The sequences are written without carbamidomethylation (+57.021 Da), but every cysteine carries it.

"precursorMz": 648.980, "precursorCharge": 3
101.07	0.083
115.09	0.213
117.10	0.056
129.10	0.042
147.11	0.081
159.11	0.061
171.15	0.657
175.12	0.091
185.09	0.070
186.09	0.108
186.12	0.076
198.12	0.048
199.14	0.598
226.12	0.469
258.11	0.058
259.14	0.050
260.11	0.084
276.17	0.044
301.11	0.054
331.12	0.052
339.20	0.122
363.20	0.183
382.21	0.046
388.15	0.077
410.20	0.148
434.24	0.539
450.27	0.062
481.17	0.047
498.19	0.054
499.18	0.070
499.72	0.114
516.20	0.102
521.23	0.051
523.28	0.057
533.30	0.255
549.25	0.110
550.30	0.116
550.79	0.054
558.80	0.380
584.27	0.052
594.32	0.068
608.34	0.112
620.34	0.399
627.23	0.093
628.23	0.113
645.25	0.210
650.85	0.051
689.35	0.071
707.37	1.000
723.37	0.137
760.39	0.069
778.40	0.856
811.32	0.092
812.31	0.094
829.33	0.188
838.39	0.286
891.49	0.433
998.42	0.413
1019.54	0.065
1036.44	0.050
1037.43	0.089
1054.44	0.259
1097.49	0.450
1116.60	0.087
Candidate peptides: {"ANN(deam)SQEPSPQLASSVASTR": "80%", "AN(deam)NSQEPSPQLASSVASTR": "20%"}
The fragments leave the site open.
Source protein: PDZ and LIM domain protein 5 (PDLIM5, Q96HC4); Residues: 306-324; Species: Homo sapiens; Observed mass: 1943.918 Da
Peak annotations (top candidate):
- 175.12: y1
- 276.17: y2
- 363.20: y3
- 434.24: y4
- 533.30: y5
- 620.34: y6
- 707.37: y7
- 778.40: y8
- 891.49: y9
- 1019.54: y10
- 1116.60: y11
- 558.80: y11^2
- 650.85: y13^2
- 186.09: b2
- 301.11: b3
- 388.15: b4
- 516.20: b5
- 645.25: b6
- 829.33: b8
- 1054.44: b10
- 259.14: y2-NH3
- 689.35: y7-H2O
- 498.19: b5-H2O
- 499.18: b5-NH3
- 627.23: b6-H2O
- 811.32: b8-H2O
- 812.31: b8-NH3
- 1037.43: b10-NH3
- 185.09: internal PS
- 198.12: internal PQ-CO
- 226.12: internal PQ
- 258.11: internal QE
- 331.12: internal N(deam)SQ
- 339.20: internal PQL
- 523.28: internal PSPQL
- 594.32: internal PSPQLA
- 101.07: imm(Q)

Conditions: This sample is of Homo sapiens origin. Conditions of this sample: method: Q Exactive, LC-MS/MS. Proteins were proteolysed with trypsin. The technique used to fragment the peptides was HCD.